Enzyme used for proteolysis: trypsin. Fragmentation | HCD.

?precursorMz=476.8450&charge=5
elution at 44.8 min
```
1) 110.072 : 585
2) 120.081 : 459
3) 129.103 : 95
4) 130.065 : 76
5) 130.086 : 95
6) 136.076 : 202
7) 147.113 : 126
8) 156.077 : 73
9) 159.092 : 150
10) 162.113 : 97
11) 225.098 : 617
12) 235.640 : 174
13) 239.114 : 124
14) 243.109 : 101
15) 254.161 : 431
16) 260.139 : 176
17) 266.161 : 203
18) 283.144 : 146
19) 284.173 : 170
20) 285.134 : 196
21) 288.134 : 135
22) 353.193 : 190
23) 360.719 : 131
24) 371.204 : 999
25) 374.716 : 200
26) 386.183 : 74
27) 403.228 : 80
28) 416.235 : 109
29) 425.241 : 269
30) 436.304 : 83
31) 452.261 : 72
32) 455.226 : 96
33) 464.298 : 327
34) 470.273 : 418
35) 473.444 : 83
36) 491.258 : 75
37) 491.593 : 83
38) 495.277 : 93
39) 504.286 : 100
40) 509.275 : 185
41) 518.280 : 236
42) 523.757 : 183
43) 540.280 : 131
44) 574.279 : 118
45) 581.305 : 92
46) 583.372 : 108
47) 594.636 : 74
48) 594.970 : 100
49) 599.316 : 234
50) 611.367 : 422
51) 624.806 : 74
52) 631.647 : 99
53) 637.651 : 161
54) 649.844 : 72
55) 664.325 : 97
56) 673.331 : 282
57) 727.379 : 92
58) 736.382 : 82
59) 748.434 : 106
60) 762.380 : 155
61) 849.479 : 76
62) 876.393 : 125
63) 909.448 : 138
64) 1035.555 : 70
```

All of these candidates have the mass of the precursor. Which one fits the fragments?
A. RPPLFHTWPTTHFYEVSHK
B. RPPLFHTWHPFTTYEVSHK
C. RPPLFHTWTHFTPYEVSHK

(A)
A count of matched b and y ions gives 27 for A, 20 for B and 20 for C.

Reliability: secure
Ion assignments:
147.113 → y1+
284.173 → y2+
371.204 → y3+
470.273 → y4+
235.640 → y4++
599.316 → y5+
762.380 → y6+
909.448 → y7+
455.226 → y7++
523.757 → y8++
574.279 → y9++
624.806 → y10++
673.331 → y11++
254.161 → b2+
464.298 → b4+
611.367 → b5+
748.434 → b6+
374.716 → b6++
849.479 → b7+
425.241 → b7++
1035.555 → b8+
518.280 → b8++
736.382 → b12++
491.258 → b12+++
540.280 → b13+++
594.636 → b14+++
637.651 → b15+++
129.103 → y1-H2O+
130.086 → y1-NH3+
266.161 → y2-H2O+
353.193 → y3-H2O+
452.261 → y4-H2O+
581.305 → y5-H2O+
664.325 → y11-H2O++
416.235 → b7-H2O++
509.275 → b8-H2O++
727.379 → b12-H2O++
436.304 → a4+
583.372 → a5+
473.444 → precursor-NH3^5
225.098 → int(SH)
239.114 → int(HT)
260.139 → int(TW-CO)
285.134 → int(FH)
288.134 → int(TW)
386.183 → int(FHT)
110.072 → H immonium
120.081 → F immonium
136.076 → Y immonium
159.092 → W immonium
491.593 → b12+++ isotope
594.970 → b14+++ isotope